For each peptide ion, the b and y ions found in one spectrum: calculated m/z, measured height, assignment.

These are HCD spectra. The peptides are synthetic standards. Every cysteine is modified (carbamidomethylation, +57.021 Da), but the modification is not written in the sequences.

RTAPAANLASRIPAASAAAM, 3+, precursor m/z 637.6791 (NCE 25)
m/z:1045.55, intensity:0.010, label:y11
m/z:881.49, intensity:0.470, label:b19^2
m/z:845.97, intensity:1.000, label:b18^2
m/z:810.45, intensity:0.690, label:b17^2
m/z:795.45, intensity:0.020, label:b8
m/z:774.93, intensity:0.330, label:b16^2
m/z:731.42, intensity:0.310, label:b15^2
m/z:695.90, intensity:0.130, label:b14^2
m/z:689.33, intensity:0.060, label:y8
m/z:682.36, intensity:0.080, label:b7
m/z:611.85, intensity:0.460, label:b12^2
m/z:568.32, intensity:0.020, label:b6
m/z:555.31, intensity:0.100, label:b11^2
m/z:497.28, intensity:0.010, label:b5
m/z:477.26, intensity:0.010, label:b10^2
m/z:450.20, intensity:0.020, label:y5
m/z:433.75, intensity:0.100, label:b9^2
m/z:398.23, intensity:0.170, label:b8^2
m/z:363.17, intensity:0.020, label:y4
m/z:341.69, intensity:0.030, label:b7^2
m/z:292.13, intensity:0.060, label:y3
m/z:221.10, intensity:0.430, label:y2
m/z:150.06, intensity:0.420, label:y1

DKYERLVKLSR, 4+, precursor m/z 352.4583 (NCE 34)
m/z:904.49, intensity:0.020, label:b7
m/z:805.42, intensity:0.020, label:b6
m/z:715.48, intensity:0.010, label:y6
m/z:692.34, intensity:0.040, label:b5
m/z:602.40, intensity:0.030, label:y5
m/z:582.35, intensity:0.150, label:y9^2
m/z:573.34, intensity:0.020, label:b9^2
m/z:503.33, intensity:0.210, label:y4
m/z:500.82, intensity:0.260, label:y8^2
m/z:452.75, intensity:0.020, label:b7^2
m/z:436.30, intensity:0.080, label:y7^2
m/z:431.27, intensity:0.020, label:y10^3
m/z:407.19, intensity:0.030, label:b3
m/z:403.21, intensity:0.050, label:b6^2
m/z:388.57, intensity:0.300, label:y9^3
m/z:382.56, intensity:0.040, label:b9^3
m/z:375.24, intensity:0.820, label:y3
m/z:346.67, intensity:0.130, label:b5^2
m/z:334.21, intensity:0.050, label:y8^3
m/z:301.70, intensity:0.020, label:y5^2
m/z:291.20, intensity:0.010, label:y7^3
m/z:262.15, intensity:1.000, label:y2
m/z:252.17, intensity:0.040, label:y4^2
m/z:244.13, intensity:0.040, label:b2
m/z:188.12, intensity:0.060, label:y3^2
m/z:175.12, intensity:0.280, label:y1

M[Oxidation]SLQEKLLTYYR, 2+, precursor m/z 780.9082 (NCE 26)
m/z:1386.70, intensity:0.032, label:b11
m/z:1326.74, intensity:0.129, label:y10
m/z:1213.66, intensity:0.731, label:y9
m/z:1085.60, intensity:0.742, label:y8
m/z:1060.57, intensity:0.097, label:b9
m/z:959.52, intensity:0.215, label:b8
m/z:956.56, intensity:0.785, label:y7
m/z:846.44, intensity:0.323, label:b7
m/z:828.46, intensity:1.000, label:y6
m/z:733.35, intensity:0.129, label:b6
m/z:715.38, intensity:0.817, label:y5
m/z:707.39, intensity:0.237, label:y11^2
m/z:663.87, intensity:0.527, label:y10^2
m/z:607.33, intensity:0.108, label:y9^2
m/z:605.26, intensity:0.344, label:b5
m/z:602.29, intensity:0.667, label:y4
m/z:501.25, intensity:0.355, label:y3
m/z:476.22, intensity:0.333, label:b4
m/z:348.16, intensity:0.548, label:b3
m/z:338.18, intensity:0.194, label:y2
m/z:235.07, intensity:0.365, label:b2
m/z:175.12, intensity:0.290, label:y1

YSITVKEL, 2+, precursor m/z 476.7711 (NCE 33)
m/z:821.44, intensity:0.030, label:b7
m/z:789.47, intensity:0.290, label:y7
m/z:702.44, intensity:0.250, label:y6
m/z:589.36, intensity:0.550, label:y5
m/z:564.30, intensity:0.020, label:b5
m/z:488.31, intensity:0.300, label:y4
m/z:465.23, intensity:0.040, label:b4
m/z:411.22, intensity:0.010, label:b7^2
m/z:389.24, intensity:1.000, label:y3
m/z:351.72, intensity:0.020, label:y6^2
m/z:261.14, intensity:0.040, label:y2
m/z:251.10, intensity:0.590, label:b2
m/z:132.10, intensity:0.130, label:y1

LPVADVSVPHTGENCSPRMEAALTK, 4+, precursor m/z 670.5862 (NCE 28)
m/z:1160.05, intensity:0.034, label:b22^2
m/z:1043.00, intensity:0.102, label:y19^2
m/z:999.48, intensity:0.068, label:y18^2
m/z:949.95, intensity:1.000, label:y17^2
m/z:901.42, intensity:0.203, label:y16^2
m/z:856.08, intensity:0.254, label:y24^3
m/z:832.89, intensity:0.356, label:y15^2
m/z:823.73, intensity:0.424, label:y23^3
m/z:811.39, intensity:0.051, label:b23^3
m/z:790.71, intensity:0.678, label:y22^3
m/z:788.87, intensity:0.034, label:b15^2
m/z:782.37, intensity:0.153, label:y14^2
m/z:781.45, intensity:0.068, label:b8
m/z:767.03, intensity:0.339, label:y21^3
m/z:753.86, intensity:0.051, label:y13^2
m/z:728.69, intensity:0.169, label:y20^3
m/z:695.67, intensity:0.119, label:y19^3
m/z:689.33, intensity:0.034, label:y12^2
m/z:682.38, intensity:0.034, label:b7
m/z:633.63, intensity:0.542, label:y17^3
m/z:632.31, intensity:0.034, label:y11^2
m/z:601.28, intensity:0.102, label:y16^3
m/z:508.28, intensity:0.034, label:b10^2
m/z:503.32, intensity:0.034, label:y5
m/z:496.28, intensity:0.051, label:b5
m/z:381.25, intensity:0.051, label:b4
m/z:310.21, intensity:0.119, label:b3
m/z:248.16, intensity:0.102, label:y2
m/z:211.14, intensity:0.322, label:b2
m/z:147.11, intensity:0.119, label:y1

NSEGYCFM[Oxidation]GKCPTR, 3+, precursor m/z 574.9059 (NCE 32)
m/z:1172.50, intensity:0.070, label:y9
m/z:1012.47, intensity:0.200, label:y8
m/z:865.40, intensity:0.160, label:y7
m/z:804.83, intensity:0.180, label:y13^2
m/z:761.32, intensity:0.340, label:y12^2
m/z:718.37, intensity:0.520, label:y6
m/z:696.80, intensity:1.000, label:y11^2
m/z:668.29, intensity:0.310, label:y10^2
m/z:661.35, intensity:0.080, label:y5
m/z:586.75, intensity:0.640, label:y9^2
m/z:533.25, intensity:0.510, label:y4
m/z:506.74, intensity:0.260, label:y8^2
m/z:433.20, intensity:0.070, label:y7^2
m/z:373.22, intensity:0.360, label:y3
m/z:359.69, intensity:0.030, label:y6^2
m/z:331.12, intensity:0.120, label:b3
m/z:202.08, intensity:0.320, label:b2
m/z:175.12, intensity:0.140, label:y1

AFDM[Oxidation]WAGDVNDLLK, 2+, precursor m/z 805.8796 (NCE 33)
m/z:1392.65, intensity:0.060, label:y12
m/z:1277.62, intensity:0.050, label:y11
m/z:1238.48, intensity:0.020, label:b11
m/z:1130.58, intensity:0.450, label:y10
m/z:944.50, intensity:0.920, label:y9
m/z:910.34, intensity:0.020, label:b8
m/z:873.47, intensity:1.000, label:y8
m/z:816.45, intensity:0.120, label:y7
m/z:795.31, intensity:0.010, label:b7
m/z:738.29, intensity:0.050, label:b6
m/z:701.42, intensity:0.260, label:y6
m/z:667.25, intensity:0.090, label:b5
m/z:602.35, intensity:0.200, label:y5
m/z:488.31, intensity:0.110, label:y4
m/z:481.18, intensity:0.200, label:b4
m/z:373.28, intensity:0.150, label:y3
m/z:334.14, intensity:0.650, label:b3
m/z:260.20, intensity:0.190, label:y2
m/z:219.11, intensity:0.210, label:b2
m/z:147.11, intensity:0.230, label:y1

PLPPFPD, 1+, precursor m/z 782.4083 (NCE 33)
m/z:572.27, intensity:1.000, label:y5
m/z:552.32, intensity:0.040, label:b5
m/z:475.22, intensity:0.070, label:y4
m/z:405.25, intensity:0.020, label:b4
m/z:378.17, intensity:0.040, label:y3
m/z:308.20, intensity:0.030, label:b3
m/z:231.10, intensity:0.130, label:y2
m/z:211.14, intensity:0.080, label:b2

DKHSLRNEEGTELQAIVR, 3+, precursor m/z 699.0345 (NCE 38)
m/z:1358.69, intensity:0.040, label:y12
m/z:1244.65, intensity:0.030, label:y11
m/z:1166.55, intensity:0.040, label:b10
m/z:1115.61, intensity:0.090, label:y10
m/z:986.56, intensity:0.260, label:y9
m/z:980.49, intensity:0.040, label:b8
m/z:929.54, intensity:0.070, label:y8
m/z:926.49, intensity:0.540, label:y16^2
m/z:857.96, intensity:1.000, label:y15^2
m/z:828.49, intensity:0.210, label:y7
m/z:819.40, intensity:0.050, label:b14^2
m/z:814.44, intensity:0.180, label:y14^2
m/z:757.90, intensity:0.080, label:y13^2
m/z:755.37, intensity:0.040, label:b13^2
m/z:699.45, intensity:0.290, label:y6
m/z:698.83, intensity:0.100, label:b12^2
m/z:634.30, intensity:0.100, label:b11^2
m/z:586.37, intensity:0.450, label:y5
m/z:583.78, intensity:0.050, label:b10^2
m/z:581.30, intensity:0.110, label:b5
m/z:558.31, intensity:0.080, label:y10^2
m/z:555.27, intensity:0.060, label:b9^2
m/z:490.75, intensity:0.060, label:b8^2
m/z:468.22, intensity:0.030, label:b4
m/z:458.31, intensity:0.400, label:y4
m/z:387.27, intensity:0.120, label:y3
m/z:381.19, intensity:0.050, label:b3
m/z:274.19, intensity:0.130, label:y2
m/z:244.13, intensity:0.110, label:b2
m/z:175.12, intensity:0.630, label:y1

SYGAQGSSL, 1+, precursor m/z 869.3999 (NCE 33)
m/z:782.37, intensity:0.010, label:y8
m/z:738.31, intensity:0.010, label:b8
m/z:651.27, intensity:0.030, label:b7
m/z:619.30, intensity:0.030, label:y7
m/z:564.24, intensity:0.060, label:b6
m/z:562.28, intensity:0.020, label:y6
m/z:507.22, intensity:0.090, label:b5
m/z:491.25, intensity:0.160, label:y5
m/z:379.16, intensity:0.350, label:b4
m/z:363.19, intensity:0.030, label:y4
m/z:308.12, intensity:1.000, label:b3
m/z:306.17, intensity:0.040, label:y3
m/z:251.10, intensity:0.350, label:b2
m/z:219.13, intensity:0.110, label:y2
m/z:132.10, intensity:0.020, label:y1

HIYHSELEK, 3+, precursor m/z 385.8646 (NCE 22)
m/z:880.43, intensity:0.080, label:b7
m/z:767.35, intensity:0.150, label:b6
m/z:742.37, intensity:0.080, label:y6
m/z:605.31, intensity:0.870, label:y5
m/z:551.27, intensity:0.160, label:b4
m/z:518.28, intensity:0.210, label:y4
m/z:509.76, intensity:0.340, label:y8^2
m/z:505.24, intensity:0.870, label:b8^2
m/z:453.22, intensity:0.450, label:y7^2
m/z:440.72, intensity:0.720, label:b7^2
m/z:414.21, intensity:0.270, label:b3
m/z:389.24, intensity:0.290, label:y3
m/z:384.18, intensity:1.000, label:b6^2
m/z:371.69, intensity:0.150, label:y6^2
m/z:319.66, intensity:0.280, label:b5^2
m/z:303.16, intensity:0.140, label:y5^2
m/z:276.14, intensity:0.910, label:b4^2
m/z:251.15, intensity:0.300, label:b2
m/z:147.11, intensity:0.480, label:y1